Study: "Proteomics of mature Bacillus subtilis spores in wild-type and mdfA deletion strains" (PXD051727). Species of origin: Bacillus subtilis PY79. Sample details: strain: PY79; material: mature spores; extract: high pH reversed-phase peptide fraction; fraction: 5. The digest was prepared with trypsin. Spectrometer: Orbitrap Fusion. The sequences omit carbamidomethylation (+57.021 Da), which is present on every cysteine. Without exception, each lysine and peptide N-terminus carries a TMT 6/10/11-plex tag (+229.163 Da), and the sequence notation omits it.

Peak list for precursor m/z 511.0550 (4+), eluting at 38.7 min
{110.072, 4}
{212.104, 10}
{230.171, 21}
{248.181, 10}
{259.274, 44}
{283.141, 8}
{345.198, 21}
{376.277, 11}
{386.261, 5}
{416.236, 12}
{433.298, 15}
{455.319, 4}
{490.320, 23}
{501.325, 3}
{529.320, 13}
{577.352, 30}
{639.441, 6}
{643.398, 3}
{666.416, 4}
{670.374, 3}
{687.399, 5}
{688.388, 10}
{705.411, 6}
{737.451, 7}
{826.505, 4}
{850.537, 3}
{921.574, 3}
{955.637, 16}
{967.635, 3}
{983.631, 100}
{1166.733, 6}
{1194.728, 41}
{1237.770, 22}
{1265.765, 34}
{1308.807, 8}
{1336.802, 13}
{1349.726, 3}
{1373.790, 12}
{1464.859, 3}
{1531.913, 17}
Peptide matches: {"N[+0.9840]ALPKPNAAQSGGK": "99%"}
Formula: C81[13C]12H156N21[15N]3O26
Share of listed intensity explained: 80%
Cleavages seen: 11 of 13
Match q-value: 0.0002
Observed mass: 2040.191 Da
Residues the ladder does not order: P4-K5, P6-N7
Marked peaks:
mz,ion
376.277,y1
433.298,y2
490.320,y3
577.352,y4
705.411,y5
345.198,b1
416.236,b2
529.320,b3
983.631,b5
1194.728,b7
1265.765,b8
1336.802,b9
1464.859,b10
687.399,y5-18
688.388,y5-17
501.325,a3
955.637,a5
1166.733,a7
1237.770,a8
1308.807,a9
212.104,PN internal
283.141,PNA internal
455.319,PK internal
639.441,ALPK internal
666.416,PKPN internal
737.451,PKPNA internal
230.171,cleaved tag